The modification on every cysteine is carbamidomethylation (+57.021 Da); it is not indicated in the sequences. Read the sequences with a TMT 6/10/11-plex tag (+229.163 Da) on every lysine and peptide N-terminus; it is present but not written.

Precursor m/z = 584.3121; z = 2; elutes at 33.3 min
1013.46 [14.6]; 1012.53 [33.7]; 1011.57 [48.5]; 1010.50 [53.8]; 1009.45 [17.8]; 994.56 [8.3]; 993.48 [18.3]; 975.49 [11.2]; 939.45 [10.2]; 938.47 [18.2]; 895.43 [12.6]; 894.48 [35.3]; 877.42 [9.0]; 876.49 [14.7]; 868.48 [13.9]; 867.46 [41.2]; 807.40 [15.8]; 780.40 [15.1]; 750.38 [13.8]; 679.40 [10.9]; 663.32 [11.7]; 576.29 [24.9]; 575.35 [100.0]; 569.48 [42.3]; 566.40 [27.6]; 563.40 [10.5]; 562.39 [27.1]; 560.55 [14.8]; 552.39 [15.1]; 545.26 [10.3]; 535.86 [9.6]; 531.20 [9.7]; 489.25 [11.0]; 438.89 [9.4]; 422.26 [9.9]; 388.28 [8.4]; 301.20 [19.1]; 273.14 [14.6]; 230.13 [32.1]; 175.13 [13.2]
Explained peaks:
y1 175.13
y7 679.40
y8 780.40
y9 867.46
b1 301.20
b2 388.28
b3 489.25
b4 576.29
b5 663.32
b6 750.38
b7 807.40
b8 894.48
b9 993.48
b8-H2O 876.49
b9-H2O 975.49
a1 273.14
precursor-H2O^2 575.35
y9 M+1 868.48
b8-H2O M+1 877.42
b8 M+1 895.43
b9 M+1 994.56
Candidates:
- ASTSSSGSVR [99%]
PTMs: only the fixed ones
Molecular formula: C43[13C]4H83N14[15N]O19
Calculated monoisotopic mass: 1166.6094 Da
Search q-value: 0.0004
Organism: Homo sapiens
Observed mass: 1166.610 Da

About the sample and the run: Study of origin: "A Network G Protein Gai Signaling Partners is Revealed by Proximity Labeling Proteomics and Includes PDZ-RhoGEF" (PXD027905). Sample: Homo sapiens. The study used BioID2 proximity labeling in intact cells to find proteins that selectively interact with the GTP-bound (active) form of Gαi1. Biotinylated proteins from cells expressing BioID2-tagged Gαi1 constructs, including a constitutively active mutant, were compared by TMT 10-plex quantitative proteomics. All conditions are multiplexed in one pooled, fractionated sample. Proteolytic enzyme: trypsin. MS instrument: Orbitrap Fusion | fragmentation: CID. Low-resolution MS/MS; allow 0.5 m/z on fragment masses.